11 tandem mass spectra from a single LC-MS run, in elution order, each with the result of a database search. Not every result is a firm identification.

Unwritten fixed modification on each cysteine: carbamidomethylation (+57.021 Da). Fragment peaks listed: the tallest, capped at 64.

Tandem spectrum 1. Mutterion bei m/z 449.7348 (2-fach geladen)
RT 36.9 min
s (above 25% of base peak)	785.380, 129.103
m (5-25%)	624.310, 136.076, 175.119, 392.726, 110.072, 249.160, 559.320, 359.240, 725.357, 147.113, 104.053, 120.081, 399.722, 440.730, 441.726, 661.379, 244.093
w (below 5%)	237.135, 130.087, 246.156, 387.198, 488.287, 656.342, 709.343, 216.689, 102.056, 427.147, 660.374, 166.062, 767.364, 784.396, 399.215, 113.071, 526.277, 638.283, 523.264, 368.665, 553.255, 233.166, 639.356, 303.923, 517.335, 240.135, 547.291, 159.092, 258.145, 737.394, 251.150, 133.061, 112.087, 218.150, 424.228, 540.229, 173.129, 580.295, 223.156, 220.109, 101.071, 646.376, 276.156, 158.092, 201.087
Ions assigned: {"y1 +R": 175.119, "y2 +A": 246.156, "y3 +I": 359.240, "y4 +E": 488.287, "y5 +A": 559.320, "y7 +Q(-nh3)D": 785.380, "b5": 540.229, "y1-NH3": 158.092, "y6-H2O": 656.342, "y7-H2O": 767.364, "parent-H2O++": 440.730, "internal-Q(-nh3)DAE": 427.147, "E immonium": 102.056, "R-NH3 immonium": 112.087}
Rank 1: LQ(-nh3)DAEIAR
Est. probability: 70%

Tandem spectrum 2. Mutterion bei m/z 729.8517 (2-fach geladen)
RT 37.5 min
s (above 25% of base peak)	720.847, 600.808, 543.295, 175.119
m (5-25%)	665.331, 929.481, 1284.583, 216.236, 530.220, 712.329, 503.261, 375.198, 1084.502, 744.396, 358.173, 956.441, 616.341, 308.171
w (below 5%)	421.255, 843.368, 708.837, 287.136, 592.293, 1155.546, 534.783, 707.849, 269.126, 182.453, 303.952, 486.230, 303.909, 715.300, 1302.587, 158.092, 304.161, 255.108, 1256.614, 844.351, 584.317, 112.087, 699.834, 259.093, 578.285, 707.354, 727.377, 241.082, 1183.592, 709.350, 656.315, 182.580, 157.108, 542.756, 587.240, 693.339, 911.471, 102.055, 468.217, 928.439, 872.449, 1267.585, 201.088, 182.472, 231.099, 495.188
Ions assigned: {"y1 +R": 175.119, "y2 +E": 304.161, "y3 +A": 375.198, "y4 +Q": 503.261, "y5 +L": 616.341, "y6 +Q": 744.396, "y7 +Q": 872.449, "y8 +G": 929.481, "y9++ +R": 543.295, "y10++ +D": 600.808, "y11++ +E": 665.331, "b2 +EE": 259.093, "b4 +DR": 530.220, "b5 +G": 587.240, "b6 +Q": 715.300, "b7 +Q": 843.368, "b8 +L": 956.441, "b9 +Q": 1084.502, "b9++": 542.756, "b10 +A": 1155.546, "b11 +E": 1284.583, "y1-H2O": 157.108, "y1-NH3": 158.092, "y2-NH3": 287.136, "y3-NH3": 358.173, "y4-NH3": 486.230, "y6-NH3": 727.377, "y8-H2O": 911.471, "y9-NH3++": 534.783, "y10-NH3": 1183.592, "y10-NH3++": 592.293, "y11-H2O++": 656.315, "b2-H2O": 241.082, "a1": 102.055, "a2": 231.099, "parent-H2O++": 720.847, "internal-AE": 201.088, "R-NH3 immonium": 112.087}
Rank 1: EEDRGQQLQAER
Est. probability: 99%
Modified residues: none | Mass error: +2.0 ppm | Protein match: Myosin-11 (Myh11, Q69ZX3) | Position in protein: 946-957

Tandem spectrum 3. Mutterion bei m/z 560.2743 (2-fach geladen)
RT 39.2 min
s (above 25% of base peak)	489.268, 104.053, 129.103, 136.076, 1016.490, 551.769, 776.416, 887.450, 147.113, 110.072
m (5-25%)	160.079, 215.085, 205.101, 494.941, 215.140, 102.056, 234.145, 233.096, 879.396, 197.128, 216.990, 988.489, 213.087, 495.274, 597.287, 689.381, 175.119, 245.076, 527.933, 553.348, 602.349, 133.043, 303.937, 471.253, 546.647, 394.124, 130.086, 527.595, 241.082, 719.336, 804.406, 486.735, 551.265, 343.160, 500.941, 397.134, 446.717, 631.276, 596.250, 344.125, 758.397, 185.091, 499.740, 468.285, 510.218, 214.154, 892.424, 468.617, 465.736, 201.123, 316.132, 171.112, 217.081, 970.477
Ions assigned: {"y1 +K": 147.113, "y2 +S": 234.145, "y5 +PSA": 489.268, "y6 +L": 602.349, "y7 +S": 689.381, "y8 +S": 776.416, "y9 +E(-h2o)": 887.450, "y10 +T": 988.489, "b2 +MT": 233.096, "b3 +E(-h2o)": 344.125, "b6 +SSL": 631.276, "y1-H2O": 129.103, "y1-NH3": 130.086, "y5-H2O": 471.253, "y8-H2O": 758.397, "y10-H2O": 970.477, "b2-H2O": 215.085, "a2": 205.101, "a3": 316.132, "parent-H2O++": 551.265, "internal-PS": 185.091, "internal-SL": 201.123, "internal-TE(-h2o)": 213.087, "internal-PSAS": 343.160, "M immonium": 104.053}
Rank 1: MTE(-h2o)SSLPSASK
Est. probability: 80%
Close rivals: MTES(-h2o)SLPSASK (5%)
Protein match: Myosin-11 (Myh11, O08638) | Position in protein: 634-644

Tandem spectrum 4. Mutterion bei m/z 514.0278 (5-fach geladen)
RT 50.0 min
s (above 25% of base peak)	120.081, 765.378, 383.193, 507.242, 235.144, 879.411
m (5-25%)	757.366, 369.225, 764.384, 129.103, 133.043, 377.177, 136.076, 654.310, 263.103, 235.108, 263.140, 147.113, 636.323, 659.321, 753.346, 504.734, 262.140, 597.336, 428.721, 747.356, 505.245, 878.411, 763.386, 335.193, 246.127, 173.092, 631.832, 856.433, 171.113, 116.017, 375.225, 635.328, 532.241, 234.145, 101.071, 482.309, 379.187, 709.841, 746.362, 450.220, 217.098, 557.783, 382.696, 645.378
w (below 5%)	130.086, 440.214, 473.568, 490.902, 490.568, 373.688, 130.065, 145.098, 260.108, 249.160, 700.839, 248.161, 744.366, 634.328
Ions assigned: {"y1 +K": 147.113, "y2 +T": 248.161, "y3 +S": 335.193, "y4 +D": 450.220, "y5 +G": 507.242, "y6 +F": 654.310, "b11++": 659.321, "b12++ +T": 709.841, "b12+++": 473.568, "y1-H2O": 129.103, "y1-NH3": 130.086, "y4-NH3++": 217.098, "b7-NH3": 856.433, "b7-NH3++": 428.721, "b12-H2O++": 700.839, "F immonium": 120.081, "C(cam) immonium": 133.043}
Rank 1: LKDELHHSGWNTCSSCFGDSTK
Est. probability: 90%
Modified residues: only the fixed ones | Mass error: +0.5 ppm

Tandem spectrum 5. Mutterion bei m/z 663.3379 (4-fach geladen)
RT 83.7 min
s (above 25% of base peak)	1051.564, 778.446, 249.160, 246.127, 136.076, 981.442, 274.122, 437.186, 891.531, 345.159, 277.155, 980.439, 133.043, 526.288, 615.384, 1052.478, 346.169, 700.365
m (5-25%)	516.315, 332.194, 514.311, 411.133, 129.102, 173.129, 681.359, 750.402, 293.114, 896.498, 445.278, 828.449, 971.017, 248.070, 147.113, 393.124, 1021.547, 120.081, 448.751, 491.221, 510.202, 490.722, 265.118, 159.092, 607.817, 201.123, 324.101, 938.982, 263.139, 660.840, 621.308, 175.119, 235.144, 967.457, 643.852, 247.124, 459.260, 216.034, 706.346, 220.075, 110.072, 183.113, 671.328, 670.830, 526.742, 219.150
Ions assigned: {"y1 +R": 175.119, "y4 +PNK": 514.311, "y8": 896.498, "y8++": 448.751, "y11++ +FKD": 643.852, "y13++ +NV": 750.402, "y15++ +GV": 828.449, "y18++ +N(deam)GL": 971.017, "y19++ +T": 1021.547, "y19+++": 681.359, "b2 +CS": 248.070, "b3 +Y": 411.133, "b4 +V": 510.202, "b10": 1052.478, "b3-H2O": 393.124, "a1": 133.043, "a2": 220.075, "F immonium": 120.081, "Y immonium": 136.076}
Rank 1: CSYVVTN(deam)GLGVNVFKDPVADPNKR
Est. probability: 95%
Modified residues: deamidation on N7 | Mass error: +0.2 ppm | Protein match: Nicotinamide phosphoribosyltransferase (Nampt, Q99KQ4) | Position in protein: 401-424

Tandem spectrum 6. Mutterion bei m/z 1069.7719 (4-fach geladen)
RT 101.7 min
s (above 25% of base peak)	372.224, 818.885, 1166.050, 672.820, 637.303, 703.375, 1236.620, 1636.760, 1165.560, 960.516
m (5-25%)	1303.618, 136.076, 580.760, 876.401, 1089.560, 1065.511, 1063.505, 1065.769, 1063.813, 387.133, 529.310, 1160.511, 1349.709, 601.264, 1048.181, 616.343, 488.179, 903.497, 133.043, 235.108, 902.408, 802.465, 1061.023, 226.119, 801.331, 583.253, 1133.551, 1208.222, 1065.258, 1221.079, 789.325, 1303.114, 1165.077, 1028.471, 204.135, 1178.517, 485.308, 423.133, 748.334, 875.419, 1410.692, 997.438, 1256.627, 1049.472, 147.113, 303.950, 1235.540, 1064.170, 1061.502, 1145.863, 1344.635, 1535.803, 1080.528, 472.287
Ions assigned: {"y1 +K": 147.113, "y2 +G": 204.135, "y10": 1028.471, "y23++": 1256.627, "b11": 1160.511, "b11++": 580.760, "b12++ +L": 637.303, "y12-H2O": 1236.620, "parent-H2O++++": 1065.258, "parent-NH3++++": 1065.511, "Y immonium": 136.076, "parent-NH3++++ 13C": 1065.769}
Rank 1: EGAAHAFAQYNLDQFTPVKIEGYEDQVLITEHGDLGN(deam)GK
Est. probability: 45%

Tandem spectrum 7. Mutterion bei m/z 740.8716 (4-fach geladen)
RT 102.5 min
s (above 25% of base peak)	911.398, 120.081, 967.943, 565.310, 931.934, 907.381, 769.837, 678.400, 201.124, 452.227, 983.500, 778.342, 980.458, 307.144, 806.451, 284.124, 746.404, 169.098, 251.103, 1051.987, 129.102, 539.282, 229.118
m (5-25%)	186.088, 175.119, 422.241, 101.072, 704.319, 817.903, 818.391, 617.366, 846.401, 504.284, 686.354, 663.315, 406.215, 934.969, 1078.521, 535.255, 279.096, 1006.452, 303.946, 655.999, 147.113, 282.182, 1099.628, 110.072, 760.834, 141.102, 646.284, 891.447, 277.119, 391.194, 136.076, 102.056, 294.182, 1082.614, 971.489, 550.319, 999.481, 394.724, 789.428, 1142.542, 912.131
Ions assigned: {"y1 +R": 175.119, "y3 +YN": 452.227, "y4 +L": 565.310, "y5 +I": 678.400, "y6 +Q": 806.451, "y9 +PPV": 1099.628, "y9++": 550.319, "b2 +DL": 229.118, "b23+++": 891.447, "y6-NH3": 789.428, "y9-NH3": 1082.614, "a2": 201.124, "internal-ADP": 284.124, "internal-PPV": 294.182, "internal-PPVQ": 422.241, "internal-ILYN": 504.284, "Q immonium": 101.072, "H immonium": 110.072, "Y immonium": 136.076}
Rank 1: DLMLM(ox)SHLQDN(-nh3)IQHADPPVQILYNR
Est. probability: 15%
Close rivals: DLMLM(ox)SHLQ(-nh3)DNIQHADPPVQILYNR (10%); DLMLM(ox)SHLQDNIQ(-nh3)HADPPVQILYNR (10%); DLM(ox)LMSHLQ(-nh3)DNIQHADPPVQILYNR (5%)

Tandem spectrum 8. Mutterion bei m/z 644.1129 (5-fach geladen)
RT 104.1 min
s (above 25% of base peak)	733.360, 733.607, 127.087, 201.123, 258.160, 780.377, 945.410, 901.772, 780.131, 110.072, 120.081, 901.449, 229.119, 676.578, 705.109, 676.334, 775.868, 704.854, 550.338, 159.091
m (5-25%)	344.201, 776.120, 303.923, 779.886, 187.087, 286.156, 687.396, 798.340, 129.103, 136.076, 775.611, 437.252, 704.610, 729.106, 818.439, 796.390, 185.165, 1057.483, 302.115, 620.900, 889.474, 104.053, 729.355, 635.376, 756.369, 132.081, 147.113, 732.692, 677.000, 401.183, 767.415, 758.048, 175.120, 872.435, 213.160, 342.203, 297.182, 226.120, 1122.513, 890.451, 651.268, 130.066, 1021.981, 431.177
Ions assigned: {"y1 +R": 175.120, "y3 +VY": 437.252, "y4 +L": 550.338, "y5 +H": 687.396, "y5++": 344.201, "y6 +M": 818.439, "y7 +A": 889.474, "y17+++": 677.000, "y19+++ +KD": 758.048, "y20+++ +D": 796.390, "y22+++ +DI": 872.435, "y23+++ +S": 901.449, "b2 +VW": 286.156, "b3 +D": 401.183, "a2": 258.160, "internal-DLSD": 431.177, "M immonium": 104.053, "H immonium": 110.072, "F immonium": 120.081, "Y immonium": 136.076, "W immonium": 159.091}
Rank 1: VWDLSDIDKDGHLDRDEFAVAMHLVYR picked at isotope +1
Est. probability: 20%
Close rivals: VWDLSDIDKDGHLDR(cit)DEFAVAMHLVYR (5%)

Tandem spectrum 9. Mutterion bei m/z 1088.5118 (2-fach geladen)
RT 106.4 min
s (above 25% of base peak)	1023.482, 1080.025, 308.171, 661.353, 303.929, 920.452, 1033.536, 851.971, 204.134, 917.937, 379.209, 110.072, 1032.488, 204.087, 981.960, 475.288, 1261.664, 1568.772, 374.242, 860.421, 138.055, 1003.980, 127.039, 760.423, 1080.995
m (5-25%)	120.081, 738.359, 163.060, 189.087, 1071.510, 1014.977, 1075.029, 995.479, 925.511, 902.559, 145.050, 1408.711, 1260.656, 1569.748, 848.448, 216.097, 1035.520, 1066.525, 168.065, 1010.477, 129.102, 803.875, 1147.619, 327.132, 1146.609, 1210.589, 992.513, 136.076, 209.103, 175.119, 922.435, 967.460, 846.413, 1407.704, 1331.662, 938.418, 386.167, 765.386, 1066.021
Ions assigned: {"y2 +GK": 204.134, "y4 +GI": 374.242, "y5 +T": 475.288, "y7 +GE": 661.353, "y8 +V": 760.423, "y9 +C": 920.452, "y10 +L": 1033.536, "y11 +I": 1146.609, "y12 +N(deam)": 1261.664, "y13 +F": 1408.711, "b2 +ST": 189.087, "y1-H2O": 129.102, "b4-H2O": 386.167, "F immonium": 120.081, "y11 13C": 1147.619}
Rank 1: STSQGFCFN(deam)ILCVGETGIGK
Est. probability: 90%
Modified residues: deamidation on N9 | Mass error: +5.2 ppm | Protein match: Septin-11 (Septin11, Q8C1B7) | Position in protein: 35-54

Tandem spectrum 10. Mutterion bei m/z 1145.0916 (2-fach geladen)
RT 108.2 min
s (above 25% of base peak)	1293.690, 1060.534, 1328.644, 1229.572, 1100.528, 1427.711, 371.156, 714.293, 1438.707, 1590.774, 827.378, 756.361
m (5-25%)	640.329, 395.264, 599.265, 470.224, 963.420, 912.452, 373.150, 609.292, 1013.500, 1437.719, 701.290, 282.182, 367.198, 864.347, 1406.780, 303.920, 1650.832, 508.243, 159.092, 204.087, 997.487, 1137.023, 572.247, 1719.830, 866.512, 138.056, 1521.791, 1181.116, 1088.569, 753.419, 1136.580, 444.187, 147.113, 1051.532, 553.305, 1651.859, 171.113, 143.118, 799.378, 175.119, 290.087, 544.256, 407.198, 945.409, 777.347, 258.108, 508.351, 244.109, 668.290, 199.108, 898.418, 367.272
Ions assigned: {"y1 +R": 175.119, "y12": 1437.719, "y19++": 1088.569, "b3 +IPA": 282.182, "b4 +L": 395.264, "b5 +L": 508.351, "a4": 367.272, "parent-NH3++": 1136.580}
Rank 1: IPALLN(deam)TQPMLQLEYTATDR
Est. probability: 35%

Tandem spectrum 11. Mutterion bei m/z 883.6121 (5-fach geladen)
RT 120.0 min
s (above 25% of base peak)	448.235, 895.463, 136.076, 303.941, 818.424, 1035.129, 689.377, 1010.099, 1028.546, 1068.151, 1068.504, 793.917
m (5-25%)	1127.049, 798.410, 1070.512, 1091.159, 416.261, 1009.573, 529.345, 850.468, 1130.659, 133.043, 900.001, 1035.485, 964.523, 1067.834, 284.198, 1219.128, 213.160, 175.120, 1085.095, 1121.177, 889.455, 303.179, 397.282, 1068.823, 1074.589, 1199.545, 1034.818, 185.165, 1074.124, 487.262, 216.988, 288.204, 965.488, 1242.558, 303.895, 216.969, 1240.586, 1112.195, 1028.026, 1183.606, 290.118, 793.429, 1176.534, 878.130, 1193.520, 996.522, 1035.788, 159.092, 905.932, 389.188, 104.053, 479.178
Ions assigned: {"y1 +R": 175.120, "y2 +Q": 303.179, "y3 +L": 416.261, "y4 +L": 529.345, "y5 +C": 689.377, "y6 +E": 818.424, "y7 +A": 889.455, "b27+++": 1034.818, "b28+++ +V": 1067.834, "b29+++ +C": 1121.177, "y8-NH3": 1035.485, "M immonium": 104.053, "C(cam) immonium": 133.043, "Y immonium": 136.076}
Rank 1: SSMTDSFSNLVHRPTIDQFTEEEIHAEVCYAECLLQR picked at isotope +1
Est. probability: 80%

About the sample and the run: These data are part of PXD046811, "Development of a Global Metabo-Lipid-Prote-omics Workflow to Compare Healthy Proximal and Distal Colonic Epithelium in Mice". Derived from Mus musculus. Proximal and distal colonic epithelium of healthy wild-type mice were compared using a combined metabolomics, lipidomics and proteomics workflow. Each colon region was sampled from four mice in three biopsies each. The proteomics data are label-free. Conditions of this sample: genotype: wild type; health: healthy. Proteins were digested with trypsin. Run on Q Exactive HF-X, fragmented with HCD.